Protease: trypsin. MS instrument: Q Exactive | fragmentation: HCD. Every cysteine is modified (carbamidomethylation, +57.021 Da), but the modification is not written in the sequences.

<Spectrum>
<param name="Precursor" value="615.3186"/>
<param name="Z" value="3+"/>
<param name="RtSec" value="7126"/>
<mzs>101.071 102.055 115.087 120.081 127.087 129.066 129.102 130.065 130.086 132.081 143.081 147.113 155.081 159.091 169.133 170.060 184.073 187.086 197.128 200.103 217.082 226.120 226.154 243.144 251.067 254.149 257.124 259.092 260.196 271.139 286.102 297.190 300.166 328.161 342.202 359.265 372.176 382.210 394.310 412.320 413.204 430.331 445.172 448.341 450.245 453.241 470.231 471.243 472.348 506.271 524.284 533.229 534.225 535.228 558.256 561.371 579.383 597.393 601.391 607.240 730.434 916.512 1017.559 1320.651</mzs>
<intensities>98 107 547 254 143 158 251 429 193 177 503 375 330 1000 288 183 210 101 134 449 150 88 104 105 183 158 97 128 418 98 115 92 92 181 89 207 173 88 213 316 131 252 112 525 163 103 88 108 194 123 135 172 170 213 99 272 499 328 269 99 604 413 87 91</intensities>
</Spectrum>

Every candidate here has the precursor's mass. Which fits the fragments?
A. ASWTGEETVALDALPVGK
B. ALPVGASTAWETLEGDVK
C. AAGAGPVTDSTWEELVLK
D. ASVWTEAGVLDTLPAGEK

C, that is, AAGAGPVTDSTWEELVLK. Count the b and y ions that match: 1 for A, 1 for B, 13 for C and 1 for D.

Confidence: 99%
Marked peaks:
* 147.113 = y1 +K
* 260.196 = y2 +L
* 359.265 = y3 +V
* 472.348 = y4 +L
* 601.391 = y5 +E
* 730.434 = y6 +E
* 916.512 = y7 +W
* 1017.559 = y8 +T
* 143.081 = b2 +AA
* 200.103 = b3 +G
* 271.139 = b4 +A
* 328.161 = b5 +G
* 524.284 = b7 +PV
* 129.102 = y1-H2O
* 130.086 = y1-NH3
* 450.245 = y7-NH3++
* 506.271 = b7-H2O
* 115.087 = a2
* 243.144 = a4
* 300.166 = a5
* 101.071 = int(AG-CO)
* 127.087 = int(GP-CO)
* 129.066 = int(AG)
* 155.081 = int(GP)
* 169.133 = int(PV-CO)
* 197.128 = int(PV)
* 217.082 = int(TD)
* 226.120 = int(AGP)
* 254.149 = int(GPV)
* 257.124 = int(AGAG)
* 259.092 = int(EE)
* 342.202 = int(ELV)
* 372.176 = int(EEL)
* 413.204 = int(PVTD)
* 445.172 = int(WEE)
* 471.243 = int(EELV)
* 558.256 = int(WEEL)
* 102.055 = imm. E
* 159.091 = imm. W